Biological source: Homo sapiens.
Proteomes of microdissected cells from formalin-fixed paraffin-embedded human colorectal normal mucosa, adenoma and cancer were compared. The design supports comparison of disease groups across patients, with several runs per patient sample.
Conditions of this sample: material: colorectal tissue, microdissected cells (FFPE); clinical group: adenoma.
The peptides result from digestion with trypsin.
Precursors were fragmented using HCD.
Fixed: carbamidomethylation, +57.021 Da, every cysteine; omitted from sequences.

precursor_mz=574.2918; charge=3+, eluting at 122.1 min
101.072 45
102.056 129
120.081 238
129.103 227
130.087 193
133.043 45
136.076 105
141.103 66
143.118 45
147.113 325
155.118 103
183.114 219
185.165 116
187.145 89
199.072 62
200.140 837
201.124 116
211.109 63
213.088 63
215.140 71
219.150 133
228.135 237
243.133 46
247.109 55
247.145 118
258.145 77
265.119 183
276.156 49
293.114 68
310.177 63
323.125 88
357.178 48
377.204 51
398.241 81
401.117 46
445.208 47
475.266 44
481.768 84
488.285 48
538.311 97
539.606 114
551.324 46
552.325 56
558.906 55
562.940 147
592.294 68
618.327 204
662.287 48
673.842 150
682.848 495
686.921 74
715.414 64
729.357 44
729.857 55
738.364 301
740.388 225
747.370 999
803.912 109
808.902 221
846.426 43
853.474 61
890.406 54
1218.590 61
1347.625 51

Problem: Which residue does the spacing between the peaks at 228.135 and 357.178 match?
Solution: The two peaks differ by 129.043; this matches glutamate (E), residue mass 129.043.

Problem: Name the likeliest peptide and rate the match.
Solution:
* NLEECITRITNTEK [secure, 99%]

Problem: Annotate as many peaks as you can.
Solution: y1 +K (147.113); y2 +E (276.156); y3 +T (377.204); y5 +TN (592.294); y8^2 +TRI (481.768); y9^2 +I (538.311); y10^2 +C (618.327); y11^2 +E (682.848); y12^2 +E (747.370); y13^2 +L (803.912); b2 +NL (228.135); b3 +E (357.178); y1-H2O (129.103); y1-NH3 (130.087); y2-H2O (258.145); y11-H2O^2 (673.842); y12-H2O^2 (738.364); b2-NH3 (211.109); a2 (200.140); internal IT-CO (187.145); internal IT (215.140); internal LE (243.133); imm E (102.056); imm C(cam) (133.043)

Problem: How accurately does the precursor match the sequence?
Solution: The m/z should be 574.2893 in theory, so the error is +4.3 ppm.